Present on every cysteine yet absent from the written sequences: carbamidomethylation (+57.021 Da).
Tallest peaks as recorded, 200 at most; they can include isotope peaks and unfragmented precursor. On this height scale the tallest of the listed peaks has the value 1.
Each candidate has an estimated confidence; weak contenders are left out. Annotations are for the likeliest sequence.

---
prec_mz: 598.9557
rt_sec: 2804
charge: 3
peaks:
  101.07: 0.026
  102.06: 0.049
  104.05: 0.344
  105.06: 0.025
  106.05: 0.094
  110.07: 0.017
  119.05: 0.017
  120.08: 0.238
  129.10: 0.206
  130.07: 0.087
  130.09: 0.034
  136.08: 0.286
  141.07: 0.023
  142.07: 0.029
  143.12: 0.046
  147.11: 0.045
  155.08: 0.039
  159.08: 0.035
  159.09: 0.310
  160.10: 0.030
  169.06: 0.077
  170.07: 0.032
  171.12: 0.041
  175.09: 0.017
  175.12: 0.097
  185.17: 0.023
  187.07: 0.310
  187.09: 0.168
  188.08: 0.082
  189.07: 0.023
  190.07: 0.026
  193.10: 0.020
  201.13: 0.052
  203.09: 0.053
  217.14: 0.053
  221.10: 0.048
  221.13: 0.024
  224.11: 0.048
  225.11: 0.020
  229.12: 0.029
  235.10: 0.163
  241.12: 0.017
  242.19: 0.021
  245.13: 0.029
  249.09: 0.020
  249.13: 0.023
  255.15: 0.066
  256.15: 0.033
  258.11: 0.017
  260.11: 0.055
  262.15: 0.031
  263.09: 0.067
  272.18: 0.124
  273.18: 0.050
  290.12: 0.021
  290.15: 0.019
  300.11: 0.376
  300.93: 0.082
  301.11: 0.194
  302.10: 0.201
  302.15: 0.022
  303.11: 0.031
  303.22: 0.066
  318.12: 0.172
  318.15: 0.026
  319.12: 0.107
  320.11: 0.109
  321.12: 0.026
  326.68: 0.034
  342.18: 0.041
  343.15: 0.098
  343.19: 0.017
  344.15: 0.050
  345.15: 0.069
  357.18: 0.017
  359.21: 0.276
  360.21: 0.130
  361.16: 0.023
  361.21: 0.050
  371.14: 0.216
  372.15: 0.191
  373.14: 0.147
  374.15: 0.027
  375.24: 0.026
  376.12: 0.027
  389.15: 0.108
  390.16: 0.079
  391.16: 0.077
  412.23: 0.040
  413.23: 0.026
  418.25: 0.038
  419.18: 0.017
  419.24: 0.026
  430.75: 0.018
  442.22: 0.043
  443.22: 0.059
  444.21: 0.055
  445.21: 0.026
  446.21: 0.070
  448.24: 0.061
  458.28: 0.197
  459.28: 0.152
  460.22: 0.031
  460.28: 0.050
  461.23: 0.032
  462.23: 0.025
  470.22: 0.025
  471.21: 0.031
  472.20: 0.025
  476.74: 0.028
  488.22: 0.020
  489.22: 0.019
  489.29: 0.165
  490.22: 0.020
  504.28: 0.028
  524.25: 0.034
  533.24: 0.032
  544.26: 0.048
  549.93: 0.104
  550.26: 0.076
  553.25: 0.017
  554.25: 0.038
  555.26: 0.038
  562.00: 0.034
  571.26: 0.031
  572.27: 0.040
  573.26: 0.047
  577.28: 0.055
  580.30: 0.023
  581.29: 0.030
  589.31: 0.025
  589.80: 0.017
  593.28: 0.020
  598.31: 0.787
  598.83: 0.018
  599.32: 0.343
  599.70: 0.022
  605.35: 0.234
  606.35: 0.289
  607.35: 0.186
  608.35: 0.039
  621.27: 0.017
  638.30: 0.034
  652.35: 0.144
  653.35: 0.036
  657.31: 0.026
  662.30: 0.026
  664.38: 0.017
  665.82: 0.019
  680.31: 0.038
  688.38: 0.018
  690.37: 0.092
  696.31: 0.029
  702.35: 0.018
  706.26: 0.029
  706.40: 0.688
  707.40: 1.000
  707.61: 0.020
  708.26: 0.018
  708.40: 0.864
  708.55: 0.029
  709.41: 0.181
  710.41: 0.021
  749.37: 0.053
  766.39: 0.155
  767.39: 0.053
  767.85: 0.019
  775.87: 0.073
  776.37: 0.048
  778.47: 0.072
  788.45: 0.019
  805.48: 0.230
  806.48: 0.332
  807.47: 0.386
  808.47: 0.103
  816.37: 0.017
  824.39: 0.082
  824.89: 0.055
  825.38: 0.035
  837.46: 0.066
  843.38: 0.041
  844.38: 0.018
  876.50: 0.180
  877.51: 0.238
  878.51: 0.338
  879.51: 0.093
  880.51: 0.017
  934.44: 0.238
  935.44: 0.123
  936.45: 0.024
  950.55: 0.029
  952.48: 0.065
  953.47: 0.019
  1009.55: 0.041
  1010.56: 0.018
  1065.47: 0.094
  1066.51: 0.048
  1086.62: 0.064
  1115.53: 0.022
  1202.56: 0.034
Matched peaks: 147.11 (y1), 303.22 (y2), 418.25 (y3), 489.29 (y4), 652.35 (y5), 326.68 (y5^2), 766.39 (y6), 952.48 (y7), 476.74 (y7^2), 1115.53 (y8), 665.82 (y10^2), 775.87 (y12^2), 824.39 (y13^2), 549.93 (y13^3), 245.13 (b2), 302.15 (b3), 593.28 (b5), 680.31 (b6), 843.38 (b7), 129.10 (y1-18), 130.09 (y1-17), 749.37 (y6-17), 657.31 (y10-17^2), 662.30 (b6-18), 825.38 (b7-18), 217.14 (a2), 101.07 (immonium Q), 120.08 (immonium F), 136.08 (immonium Y), 159.09 (immonium W), 160.10 (immonium W isotope), 550.26 (y13^3 isotope), 653.35 (y5 isotope), 767.39 (y6 isotope), 776.37 (y12^2 isotope), 824.89 (y13^2 isotope), 844.38 (b7 isotope), 953.47 (y7 isotope)
Interpretation: FPGYQSYWNYADRK (prob. 99%)
Modified residues: none; Chemical formula: C85H111N21O23; Precursor mass error: +16.2 ppm; Matched intensity: 16%; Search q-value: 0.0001; Source protein: Apurinic/apyrimidinic endonuclease (xth, A0A1D2LXK3); Location: 47-60; Organism: Brochothrix thermosphacta; Neutral mass: 1793.845 Da; Stretches of unproven order: none
Likely also present: MMEDLEWSR, charge 2, m/z 598.77; its peaks: 175.12 (y1), 262.15 (y2), 263.09 (b2), 448.24 (y3), 577.28 (y4), 690.37 (y5), 934.44 (y7), 1065.47 (y8)

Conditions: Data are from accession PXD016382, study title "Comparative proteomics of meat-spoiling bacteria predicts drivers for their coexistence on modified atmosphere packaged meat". Sample details: material: bacterial cells; medium: meat simulation medium; time: exponential growth phase. The protease here was trypsin. Spectra were acquired by HCD fragmentation; the instrument was Q Exactive HF-X.